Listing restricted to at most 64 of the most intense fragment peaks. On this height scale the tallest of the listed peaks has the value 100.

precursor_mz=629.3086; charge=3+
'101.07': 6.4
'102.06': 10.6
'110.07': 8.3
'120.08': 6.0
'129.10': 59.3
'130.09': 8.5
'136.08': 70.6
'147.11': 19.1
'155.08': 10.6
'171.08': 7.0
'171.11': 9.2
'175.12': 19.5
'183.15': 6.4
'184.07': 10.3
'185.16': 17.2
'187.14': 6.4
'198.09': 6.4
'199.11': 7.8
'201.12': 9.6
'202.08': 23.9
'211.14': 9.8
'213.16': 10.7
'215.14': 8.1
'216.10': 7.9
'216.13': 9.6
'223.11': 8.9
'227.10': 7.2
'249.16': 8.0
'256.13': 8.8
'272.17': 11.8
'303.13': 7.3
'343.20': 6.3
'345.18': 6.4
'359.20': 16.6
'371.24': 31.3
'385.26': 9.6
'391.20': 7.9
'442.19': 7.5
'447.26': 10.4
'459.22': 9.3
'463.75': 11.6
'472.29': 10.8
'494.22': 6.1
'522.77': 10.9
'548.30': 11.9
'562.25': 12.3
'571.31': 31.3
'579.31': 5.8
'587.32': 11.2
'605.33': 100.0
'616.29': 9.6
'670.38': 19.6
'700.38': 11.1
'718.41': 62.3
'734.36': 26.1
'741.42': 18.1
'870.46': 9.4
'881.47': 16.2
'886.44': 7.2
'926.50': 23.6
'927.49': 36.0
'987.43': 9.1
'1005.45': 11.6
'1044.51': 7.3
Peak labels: y(1) +K at 147.11, y(4) +SNV at 447.26, y(5) +T at 548.30, y(6) +G at 605.33, y(7) +L at 718.41, y(8) +Y at 881.47, b(2) +SK at 216.13, b(3) +E at 345.18, b(6) +N(+0.98)GV at 616.29, b(10) at 1005.45, y(1)-H2O at 129.10, y(1)-NH3 at 130.09, y(3)-NH3 at 343.20, y(6)-H2O at 587.32, b(2)-NH3 at 199.11, b(4)-H2O at 442.19, b(10)-H2O at 987.43, b(10)-H2O++ at 494.22, STN internal at 303.13, imm. E at 102.06, imm. Y at 136.08
Possible sequences:
1) SKEN(+0.98)GVSTNSYLGTSNVK: uncertain, 60%
2) SKENGVSTN(+0.98)SYLGTSNVK: outside chance, 10%
The peaks do not settle the modification site.

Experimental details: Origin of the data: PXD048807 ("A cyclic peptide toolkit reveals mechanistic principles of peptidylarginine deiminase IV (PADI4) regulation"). The sample material stems from Mus musculus. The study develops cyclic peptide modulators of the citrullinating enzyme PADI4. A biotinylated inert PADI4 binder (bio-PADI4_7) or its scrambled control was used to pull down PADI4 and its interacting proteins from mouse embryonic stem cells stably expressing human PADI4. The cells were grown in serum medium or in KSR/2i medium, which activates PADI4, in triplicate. Sample conditions: strain: E14 mouse embryonic stem cells; material: cell lysate; genotype: stable expression of human PADI4; extract: cyclic peptide pull-down. Protease: trypsin. Acquisition: HCD on Q Exactive.